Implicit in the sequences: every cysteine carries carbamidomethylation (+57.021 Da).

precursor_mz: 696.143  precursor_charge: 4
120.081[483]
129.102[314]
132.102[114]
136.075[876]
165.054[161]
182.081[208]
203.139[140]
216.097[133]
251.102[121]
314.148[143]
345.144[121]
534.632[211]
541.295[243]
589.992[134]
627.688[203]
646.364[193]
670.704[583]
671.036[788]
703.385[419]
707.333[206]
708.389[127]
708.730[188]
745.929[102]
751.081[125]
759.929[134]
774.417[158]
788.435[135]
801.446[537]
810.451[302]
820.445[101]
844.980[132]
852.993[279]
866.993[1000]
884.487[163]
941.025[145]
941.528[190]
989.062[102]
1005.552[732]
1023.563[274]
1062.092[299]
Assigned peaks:
  132.102 y(1) +L
  203.139 y(2) +A
  801.446 b(7)
  884.487 b(15)(2+)
  589.992 b(15)(3+)
  941.025 b(16)(2+) +I
  627.688 b(16)(3+)
  1005.552 b(17)(2+) +E
  670.704 b(17)(3+)
  1062.092 b(18)(2+) +L
  708.389 b(18)(3+)
  751.081 b(19)(3+) +Q
  541.295 b(5)-18
  671.036 b(17)(3+) iso1
  941.528 b(16)(2+) iso1
Candidates, best first:
#1 KSEITELRRNVQALEIELQSQLAL - 90%
Chemical formula: C120H209N35O40 | Calculated mass: 2780.5396 Da | Bond coverage: 8 of 23 | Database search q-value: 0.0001 | From protein: Keratin, type I cytoskeletal 10 (KRT10, P13645) | Residues: 362-385 | Species: Homo sapiens | Stretches of unproven order: K1-L7, R8-E15, S20-L22

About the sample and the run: Sample: Homo sapiens. Experimental condition: material: frontal cortex; clinical group: Alzheimer's disease. Proteolysis: Lys-N. Fragmentation by HCD; spectra measured on Orbitrap Eclipse.